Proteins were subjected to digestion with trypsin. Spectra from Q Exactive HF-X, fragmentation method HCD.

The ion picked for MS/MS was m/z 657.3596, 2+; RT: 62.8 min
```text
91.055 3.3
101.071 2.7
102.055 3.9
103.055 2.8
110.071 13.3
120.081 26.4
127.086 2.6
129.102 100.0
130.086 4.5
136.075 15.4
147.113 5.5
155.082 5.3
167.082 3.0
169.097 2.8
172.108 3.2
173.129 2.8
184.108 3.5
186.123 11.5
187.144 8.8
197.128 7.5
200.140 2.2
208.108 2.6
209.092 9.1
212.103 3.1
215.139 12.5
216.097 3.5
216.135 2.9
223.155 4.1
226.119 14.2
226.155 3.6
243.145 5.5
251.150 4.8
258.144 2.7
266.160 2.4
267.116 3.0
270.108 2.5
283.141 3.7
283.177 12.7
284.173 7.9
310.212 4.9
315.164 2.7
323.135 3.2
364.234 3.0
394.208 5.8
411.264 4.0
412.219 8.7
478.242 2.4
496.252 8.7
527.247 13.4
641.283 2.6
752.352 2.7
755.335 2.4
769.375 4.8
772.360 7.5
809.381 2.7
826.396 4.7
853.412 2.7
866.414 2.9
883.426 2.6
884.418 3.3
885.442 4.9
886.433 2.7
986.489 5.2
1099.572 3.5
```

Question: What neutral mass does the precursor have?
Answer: 1312.705 Da, the result of (m/z minus 1.00728) times 2.

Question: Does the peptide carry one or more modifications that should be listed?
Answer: Modifications to report: none.

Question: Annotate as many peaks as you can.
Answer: y1 = 147.113 | y2 = 284.173 | y4 = 496.252 | y6 = 772.360 | y7 = 885.442 | y8 = 986.489 | y9 = 1099.572 | b2 = 215.139 | y1-H2O = 129.102 | y1-NH3 = 130.086 | y2-H2O = 266.160 | y4-H2O = 478.242 | y6-NH3 = 755.335 | b2-H2O = 197.128 | b3-H2O = 310.212 | b4-H2O = 411.264 | a2 = 187.144 | imm. E = 102.055 | imm. H = 110.071 | imm. F = 120.081

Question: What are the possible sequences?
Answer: ITLTLFEPDHK
Match probability: 0.99

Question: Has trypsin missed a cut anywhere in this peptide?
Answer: No missed cleavages.

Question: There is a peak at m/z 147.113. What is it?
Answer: The peak at m/z 147.113 is assigned to y1, which represents the last residue (K), charge 1+.